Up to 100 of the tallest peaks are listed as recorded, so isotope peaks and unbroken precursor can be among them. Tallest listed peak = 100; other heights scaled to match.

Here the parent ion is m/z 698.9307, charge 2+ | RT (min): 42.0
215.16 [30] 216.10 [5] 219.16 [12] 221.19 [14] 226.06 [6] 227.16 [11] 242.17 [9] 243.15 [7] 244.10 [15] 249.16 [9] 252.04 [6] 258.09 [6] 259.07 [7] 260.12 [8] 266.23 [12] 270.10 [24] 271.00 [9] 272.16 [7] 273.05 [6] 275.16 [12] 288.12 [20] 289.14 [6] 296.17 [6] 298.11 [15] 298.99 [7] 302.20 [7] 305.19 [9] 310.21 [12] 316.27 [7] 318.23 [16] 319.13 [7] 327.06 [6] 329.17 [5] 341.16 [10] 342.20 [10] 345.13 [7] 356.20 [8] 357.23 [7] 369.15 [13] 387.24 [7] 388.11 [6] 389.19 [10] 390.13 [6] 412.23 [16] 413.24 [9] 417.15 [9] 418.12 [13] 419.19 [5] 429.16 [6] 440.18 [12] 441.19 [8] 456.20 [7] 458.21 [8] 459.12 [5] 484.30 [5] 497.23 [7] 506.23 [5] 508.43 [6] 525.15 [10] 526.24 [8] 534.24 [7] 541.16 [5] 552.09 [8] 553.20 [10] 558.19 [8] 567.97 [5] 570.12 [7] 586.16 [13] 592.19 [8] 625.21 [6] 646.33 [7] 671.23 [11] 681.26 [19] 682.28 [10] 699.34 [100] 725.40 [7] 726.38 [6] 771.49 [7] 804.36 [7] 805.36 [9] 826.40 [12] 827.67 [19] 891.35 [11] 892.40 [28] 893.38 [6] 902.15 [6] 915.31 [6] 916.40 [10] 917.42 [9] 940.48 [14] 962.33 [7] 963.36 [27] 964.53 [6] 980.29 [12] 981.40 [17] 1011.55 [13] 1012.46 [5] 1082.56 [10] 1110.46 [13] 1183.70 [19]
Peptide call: TLTAAITTVLHKK, 99%
Mods: none
Calculated mass: 1395.8449 Da
Mass error: +1.4 ppm
Matched intensity: 16%
Bonds covered: 9 of 12
Source protein: Elongation factor Tu (tuf, P33166)
Position in protein: 27-39
Cleavage: one end was not made by the enzyme
Order not shown by the fragments: T1-L2, T8-V9
Labelled peaks:
  215.16 b2
  258.09 y2-NH3
  275.16 y2
  288.12 a3
  298.11 b3-H2O
  316.27 b3
  369.15 b4-H2O
  387.24 b4
  412.23 y3
  440.18 b5-H2O
  458.21 b5
  525.15 y4
  725.40 y6
  826.40 y7

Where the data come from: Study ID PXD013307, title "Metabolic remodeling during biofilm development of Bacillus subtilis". Biological source: Bacillus subtilis subsp. subtilis NCIB 3610 = ATCC 6051 = DSM 10. Sample conditions: strain: NCIB 3610; material: pellicle biofilm cells; time: 28 h. The protease used was trypsin. Fragmentation method: HCD. Fragment m/z values are accurate only to about 0.5.